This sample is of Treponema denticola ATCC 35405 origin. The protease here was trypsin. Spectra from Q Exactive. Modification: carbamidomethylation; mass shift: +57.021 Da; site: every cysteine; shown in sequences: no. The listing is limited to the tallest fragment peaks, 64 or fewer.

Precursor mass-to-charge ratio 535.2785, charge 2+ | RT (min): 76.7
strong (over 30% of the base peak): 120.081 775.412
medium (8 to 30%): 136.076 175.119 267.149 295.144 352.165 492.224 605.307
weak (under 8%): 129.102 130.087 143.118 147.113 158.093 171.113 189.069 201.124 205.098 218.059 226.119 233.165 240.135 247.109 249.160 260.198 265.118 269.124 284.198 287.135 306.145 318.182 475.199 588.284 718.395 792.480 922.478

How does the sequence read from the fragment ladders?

The precursor has m/z 535.2785 and charge 2+, which gives a neutral mass of 1068.542 Da.

Reading the y ions from the C-terminus, with water plus a proton (19.018) as the start:
y1 175.119: +156.101 = R
y? 492.224: +317.105 = a gap that may be M + W (this step gives no order)
y? 605.307: +113.083 = L/I
y? 718.395: +113.088 = L/I
y? 775.412: +57.017 = G
y? 922.478: +147.066 = F
Last y ion to MH+: 147.07 = F

Reading from the N-terminal end, the b series starts at a proton (1.007):
b2 295.144: +294.137 = tentatively F + F
b3 352.165: +57.021 = G

The steps fix FFGLL{317.105}R, where a mass stands for residues that they leave open. Read L as L or I.

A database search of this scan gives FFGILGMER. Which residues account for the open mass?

317.105 Da is GME, whose residues add up to 317.105.
Its calculated mass is 1068.543 Da, and the precursor gives 1068.542.

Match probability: 0.99
Identified fragments: immonium F = 120.081 | GI-CO internal = 143.118 | y1-NH3 = 158.093 | GI internal = 171.113 | y1 = 175.119 | GM internal = 189.069 | FG internal = 205.098 | a2 = 267.149 | GIL internal = 284.198 | y2-NH3 = 287.135 | b2 = 295.144 | FGI internal = 318.182 | b3 = 352.165 | y4-NH3 = 475.199 | y4 = 492.224 | y5-NH3 = 588.284 | y5 = 605.307 | y6 = 718.395 | y7 = 775.412 | y8 = 922.478